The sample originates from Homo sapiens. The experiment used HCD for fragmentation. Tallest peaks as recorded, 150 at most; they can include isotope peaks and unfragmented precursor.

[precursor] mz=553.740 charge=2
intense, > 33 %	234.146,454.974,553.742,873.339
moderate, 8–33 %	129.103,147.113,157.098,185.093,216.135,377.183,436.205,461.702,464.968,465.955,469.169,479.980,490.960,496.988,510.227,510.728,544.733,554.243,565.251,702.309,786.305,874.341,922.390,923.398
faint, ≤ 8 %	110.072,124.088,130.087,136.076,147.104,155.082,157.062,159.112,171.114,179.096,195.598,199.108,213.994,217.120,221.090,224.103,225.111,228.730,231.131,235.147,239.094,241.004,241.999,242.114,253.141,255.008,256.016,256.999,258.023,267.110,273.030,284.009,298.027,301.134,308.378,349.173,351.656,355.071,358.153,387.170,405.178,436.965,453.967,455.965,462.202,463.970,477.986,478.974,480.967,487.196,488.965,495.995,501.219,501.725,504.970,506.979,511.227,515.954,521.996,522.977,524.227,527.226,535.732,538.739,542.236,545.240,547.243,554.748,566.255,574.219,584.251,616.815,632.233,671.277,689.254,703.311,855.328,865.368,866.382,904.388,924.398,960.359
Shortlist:
- SPGYHESDSK [probable]
Explained intensity: 61% | Bond coverage: 9 of 9 | Neutral mass: 1105.465 Da | Residues whose order the peaks leave open: none
Assignments: [(110.072, "H immonium"), (129.103, "y1-H2O"), (130.087, "y1-NH3"), (136.076, "Y immonium"), (147.113, "y1"), (155.082, "internal PG"), (157.098, "a2"), (185.093, "b2"), (216.135, "y2-H2O"), (217.120, "y2-NH3"), (224.103, "b3-H2O"), (234.146, "y2"), (235.147, "y2 M+1"), (242.114, "b3"), (267.110, "internal HE"), (349.173, "y3"), (351.656, "y6^2"), (358.153, "internal GYH"), (377.183, "a4"), (387.170, "b4-H2O"), (405.178, "b4"), (436.205, "y4"), (461.702, "y8^2"), (462.202, "y8^2 M+1"), (469.169, "internal HESD"), (487.196, "internal GYHE"), (501.219, "y9-H2O^2"), (501.725, "y9-H2O^2 M+1"), (510.227, "y9^2"), (510.728, "y9^2 M+1"), (511.227, "y9^2 M+2"), (524.227, "b5-H2O"), (542.236, "b5"), (544.733, "prec-H2O^2"), (547.243, "y5-H2O"), (553.742, "prec^2"), (554.243, "prec^2 M+1"), (554.748, "prec^2 M+2"), (565.251, "y5"), (566.255, "y5 M+1"), (584.251, "internal PGYHE"), (671.277, "b6"), (702.309, "y6"), (703.311, "y6 M+1"), (855.328, "b8-H2O"), (865.368, "y7"), (873.339, "b8"), (874.341, "b8 M+1"), (904.388, "y8-H2O"), (922.390, "y8"), (923.398, "y8 M+1"), (924.398, "y8 M+2"), (960.359, "b9")]